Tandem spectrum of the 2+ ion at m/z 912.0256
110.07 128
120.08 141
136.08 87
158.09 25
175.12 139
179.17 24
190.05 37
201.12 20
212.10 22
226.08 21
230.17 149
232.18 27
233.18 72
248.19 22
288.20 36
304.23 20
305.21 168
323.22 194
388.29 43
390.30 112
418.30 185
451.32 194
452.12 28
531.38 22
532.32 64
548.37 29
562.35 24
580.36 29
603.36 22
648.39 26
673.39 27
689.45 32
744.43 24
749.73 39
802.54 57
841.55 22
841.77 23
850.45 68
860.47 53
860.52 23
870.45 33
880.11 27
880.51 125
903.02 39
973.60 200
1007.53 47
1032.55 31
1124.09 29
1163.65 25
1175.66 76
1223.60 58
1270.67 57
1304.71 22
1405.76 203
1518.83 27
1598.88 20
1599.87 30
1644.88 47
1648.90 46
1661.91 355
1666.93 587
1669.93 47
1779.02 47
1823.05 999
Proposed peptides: {"[TMTpro]-ITESDLSLLTASIR": "high"}
Modifications: a TMTpro tag on the N-terminus
Molecular formula: C73[13C]7H140N18[15N]2O27
Theoretical neutral mass: 1822.0372 Da
Precursor mass error: -0.3 ppm
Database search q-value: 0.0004
Fragment assignments: 158.09 = y1-NH3; 175.12 = y1; 288.20 = y2; 305.21 = tag ion; 390.30 = a1; 418.30 = b1; 648.39 = b3; 850.45 = b5; 860.52 = y8; 903.02 = p-H2O++; 973.60 = y9; 1032.55 = b7-H2O; 1163.65 = b8; 1175.66 = y11; 1304.71 = y12; 1405.76 = y13; 1823.05 = p

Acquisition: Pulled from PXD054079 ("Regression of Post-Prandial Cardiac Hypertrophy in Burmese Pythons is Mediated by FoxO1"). Source species: Python bivittatus. The sample: material: heart ventricle tissue; mixed: pooled feeding timepoints (TMT multiplex). Cleaved with trypsin. Spectra were acquired on Q Exactive HF-X. Charge deconvolution was applied to those fragments whose charge was readable.